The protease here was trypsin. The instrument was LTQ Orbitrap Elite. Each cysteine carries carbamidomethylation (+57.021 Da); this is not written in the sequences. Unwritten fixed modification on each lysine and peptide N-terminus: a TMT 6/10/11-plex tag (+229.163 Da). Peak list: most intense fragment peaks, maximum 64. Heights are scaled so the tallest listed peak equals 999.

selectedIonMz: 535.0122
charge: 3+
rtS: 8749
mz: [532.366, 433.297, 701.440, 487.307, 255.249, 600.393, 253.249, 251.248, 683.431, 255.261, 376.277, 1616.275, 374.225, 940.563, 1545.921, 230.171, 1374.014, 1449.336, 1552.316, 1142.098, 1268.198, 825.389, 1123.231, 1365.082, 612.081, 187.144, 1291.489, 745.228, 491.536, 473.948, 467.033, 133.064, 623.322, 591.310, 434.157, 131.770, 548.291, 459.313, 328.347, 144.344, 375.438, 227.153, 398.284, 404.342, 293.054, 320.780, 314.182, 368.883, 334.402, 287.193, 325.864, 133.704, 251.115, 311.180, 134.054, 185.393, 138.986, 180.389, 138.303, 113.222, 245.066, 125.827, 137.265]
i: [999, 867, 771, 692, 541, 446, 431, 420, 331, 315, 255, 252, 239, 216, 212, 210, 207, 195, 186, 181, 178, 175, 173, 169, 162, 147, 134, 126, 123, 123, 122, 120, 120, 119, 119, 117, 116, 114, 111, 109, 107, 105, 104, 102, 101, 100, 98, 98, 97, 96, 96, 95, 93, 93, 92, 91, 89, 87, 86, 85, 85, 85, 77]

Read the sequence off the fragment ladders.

In neutral form, the 3+ precursor at m/z 535.0122 has a mass of 1602.015 Da.

Here is the y series, read from the C-terminus and starting from water plus a proton (19.018):
y1 376.277: +357.259 = K(+229.16)
y2 433.297: +57.020 = G
y3 532.366: +99.069 = V
Step from the last y ion to MH+: 1070.66 = a stretch that the mass alone does not identify

b series, reading in from the N-terminus, initial value a proton (1.007):
b1 287.193: +286.186 = G with the terminal +229.16
b2 374.225: +87.032 = S
b3 487.307: +113.082 = L/I
b4 600.393: +113.086 = L/I
b5 701.440: +101.047 = T

Across the two ladders, b 701.440 to the complement of y 532.366: 370.22 = a stretch that the mass alone does not identify

Reading, N- to C-terminus: GSLLT[370.22 Da]VGK (unresolved stretches are given as masses). L stands for leucine or isoleucine, which have the same mass.

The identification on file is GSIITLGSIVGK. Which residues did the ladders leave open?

Gap 370.22 -> LGSI (370.222)
Calculated mass 1602.012 Da; observed 1602.015 Da.

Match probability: 0.99
Fragment assignments: 230.17 = cleaved tag; 287.19 = b1; 374.23 = b2; 376.28 = y1; 433.30 = y2; 459.31 = a3; 487.31 = b3; 532.37 = y3; 600.39 = b4; 683.43 = b5-18; 701.44 = b5; 940.56 = b8-18